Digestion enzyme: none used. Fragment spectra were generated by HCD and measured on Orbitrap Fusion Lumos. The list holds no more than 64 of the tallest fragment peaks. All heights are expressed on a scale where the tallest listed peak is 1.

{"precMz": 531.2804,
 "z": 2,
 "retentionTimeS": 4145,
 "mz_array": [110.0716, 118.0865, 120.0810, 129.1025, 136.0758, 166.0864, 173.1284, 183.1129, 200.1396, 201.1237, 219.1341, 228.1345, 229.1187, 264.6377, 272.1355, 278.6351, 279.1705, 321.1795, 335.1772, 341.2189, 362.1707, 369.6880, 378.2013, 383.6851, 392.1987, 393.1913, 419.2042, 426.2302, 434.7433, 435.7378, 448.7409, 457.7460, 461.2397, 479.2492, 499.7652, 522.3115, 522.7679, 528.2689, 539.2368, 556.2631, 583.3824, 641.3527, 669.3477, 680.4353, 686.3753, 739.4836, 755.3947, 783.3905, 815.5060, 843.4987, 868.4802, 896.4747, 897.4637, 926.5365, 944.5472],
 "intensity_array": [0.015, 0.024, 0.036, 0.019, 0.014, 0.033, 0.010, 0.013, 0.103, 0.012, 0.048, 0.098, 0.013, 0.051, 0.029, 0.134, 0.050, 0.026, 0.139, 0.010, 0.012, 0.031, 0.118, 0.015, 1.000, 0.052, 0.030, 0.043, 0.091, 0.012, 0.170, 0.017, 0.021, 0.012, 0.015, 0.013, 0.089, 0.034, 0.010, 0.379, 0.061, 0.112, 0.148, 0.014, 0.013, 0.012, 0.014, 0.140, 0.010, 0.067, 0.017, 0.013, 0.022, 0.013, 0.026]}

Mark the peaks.
166.0864 [y1 +F], 279.1705 [y2 +L], 272.1355 [b2 +RD], 419.2042 [b3 +F], 556.2631 [b4 +H], 278.6351 [b4^2], 669.3477 [b5 +I], 335.1772 [b5^2], 783.3905 [b6 +N], 392.1987 [b6^2], 896.4747 [b7 +L], 448.7409 [b7^2], 539.2368 [b4-NH3], 383.6851 [b6-NH3^2], 528.2689 [a4], 641.3527 [a5], 755.3947 [a6], 868.4802 [a7], 522.7679 [precursor-NH3^2], 200.1396 [int. IN-CO], 228.1345 [int. IN], 341.2189 [int. INL], 110.0716 [H immonium], 120.0810 [F immonium]

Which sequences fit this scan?
RDFHINLF (98%)
Looks chimeric with: KLVELPYTV [z=2] - 118.0865 [y1], 219.1341 [y2], 479.2492 [y4], 583.3824 [b5], 680.4353 [b6], 843.4987 [b7], 944.5472 [b8]